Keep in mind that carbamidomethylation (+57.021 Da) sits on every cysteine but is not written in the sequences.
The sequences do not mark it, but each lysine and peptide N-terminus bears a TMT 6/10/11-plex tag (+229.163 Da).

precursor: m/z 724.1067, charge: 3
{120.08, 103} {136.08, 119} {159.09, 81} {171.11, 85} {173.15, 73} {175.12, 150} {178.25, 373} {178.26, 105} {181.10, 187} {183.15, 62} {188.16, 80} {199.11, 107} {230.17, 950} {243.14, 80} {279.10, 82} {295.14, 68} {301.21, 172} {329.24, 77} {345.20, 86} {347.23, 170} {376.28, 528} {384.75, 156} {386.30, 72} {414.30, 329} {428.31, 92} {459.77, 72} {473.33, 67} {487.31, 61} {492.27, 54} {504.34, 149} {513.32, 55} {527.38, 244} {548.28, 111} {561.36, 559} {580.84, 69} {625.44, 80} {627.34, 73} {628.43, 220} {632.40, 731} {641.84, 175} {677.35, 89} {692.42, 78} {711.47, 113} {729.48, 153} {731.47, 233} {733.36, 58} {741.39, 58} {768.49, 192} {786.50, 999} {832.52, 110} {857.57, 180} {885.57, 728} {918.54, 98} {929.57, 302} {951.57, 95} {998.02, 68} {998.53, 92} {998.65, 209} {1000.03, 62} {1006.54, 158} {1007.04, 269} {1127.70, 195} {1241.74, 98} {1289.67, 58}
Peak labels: 376.28: y1 +K, 504.34: y2 +Q, 561.36: y3 +G, 632.40: y4 +A, 731.47: y5 +V, 832.52: y6 +T, 929.57: y7 +P, 301.21: b1 +A, 414.30: b2 +I, 527.38: b3 +L, 628.43: b4 +T, 729.48: b5 +T, 786.50: b6 +G, 885.57: b7 +V, 998.65: b8 +I, 1127.70: b9 +E, 1241.74: b10 +N, 487.31: y2-NH3, 711.47: b5-H2O, 768.49: b6-H2O, 386.30: a2, 857.57: a7, 171.11: int. VA, 181.10: int. PT-H2O, 199.11: int. PT, 243.14: int. IE, 230.17: cleaved tag
First choice: AILTTGVIENPTVAGQK, 99%
Modified residues: only the fixed ones; Molecular formula: C91[13C]8H170N22[15N]2O29; Monoisotopic mass: 2169.2775 Da; Matched intensity: 68%; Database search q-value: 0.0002; From protein: 40-residue YVTN family beta-propeller repeat protein (Dhaf_0895, B8FY71); Residues: 2-18; Species: Desulfitobacterium hafniense; Measured neutral mass: 2169.298 Da; Order not fixed by the main ion series: none

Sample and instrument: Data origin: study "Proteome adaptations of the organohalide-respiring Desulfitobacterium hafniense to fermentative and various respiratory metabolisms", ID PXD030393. Species sampled: Desulfitobacterium hafniense DCB-2. Sample details: strain: DCB-2; material: cells; extract: OFF-Gel peptide fraction; fraction: 07. Digestion protease: trypsin. Fragment spectra were generated by HCD and measured on Orbitrap Fusion Lumos.